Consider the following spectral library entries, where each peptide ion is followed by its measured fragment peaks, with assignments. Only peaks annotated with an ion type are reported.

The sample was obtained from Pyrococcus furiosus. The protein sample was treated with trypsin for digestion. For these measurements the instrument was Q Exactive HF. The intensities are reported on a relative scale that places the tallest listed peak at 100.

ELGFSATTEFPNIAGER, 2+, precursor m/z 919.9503
120.081	100	immonium F
175.119	23	y1
215.139	33	a2
225.123	34	b2-H2O
287.137	18	y2-NH3
361.186	20	y3
432.219	30	y4
756.397	97	y7
903.457	69	y8
1032.508	22	y9
1133.553	60	y10
1234.589	68	y11
1305.639	36	y12
1392.663	60	y13
Reliability: 0.99

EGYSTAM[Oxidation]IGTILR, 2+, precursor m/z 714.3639
136.076	100	immonium Y
175.119	11	y1
187.073	9	b2
288.205	6	y2
559.356	33	y5
672.437	11	y6
819.474	11	y7
826.514	11	y8-CH4SO
890.517	12	y8
Reliability: 0.99

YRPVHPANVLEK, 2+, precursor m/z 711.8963
129.102	16	y1-H2O
130.086	10	y1-NH3
147.112	23	y1
258.145	25	y2-H2O
276.155	11	y2
283.140	14	int PAN
303.145	36	b2-NH3
320.172	12	b2
389.238	8	y3
411.221	12	b7++
468.246	100	b8++
488.299	10	y4
503.783	30	y9++
517.779	63	b9++
653.350	48	b5
770.432	8	y7
821.425	9	b7
1006.549	10	y9
1276.697	8	b11
Reliability: 0.99

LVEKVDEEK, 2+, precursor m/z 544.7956
129.103	55	y1-H2O
130.087	11	y1-NH3
147.113	12	y1
185.165	100	a2
213.159	17	b2
258.145	13	y2-H2O
276.157	8	y2
520.227	13	y4
619.291	26	y5
747.378	13	y6
876.424	29	y7
Reliability: 0.99

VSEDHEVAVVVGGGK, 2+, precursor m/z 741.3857
129.102	25	y1-H2O
130.087	20	y1-NH3
261.158	22	y3
318.178	100	y4
417.247	62	y5
697.292	35	b6
796.341	22	b7
867.382	33	b8
966.451	26	b9
Reliability: 0.99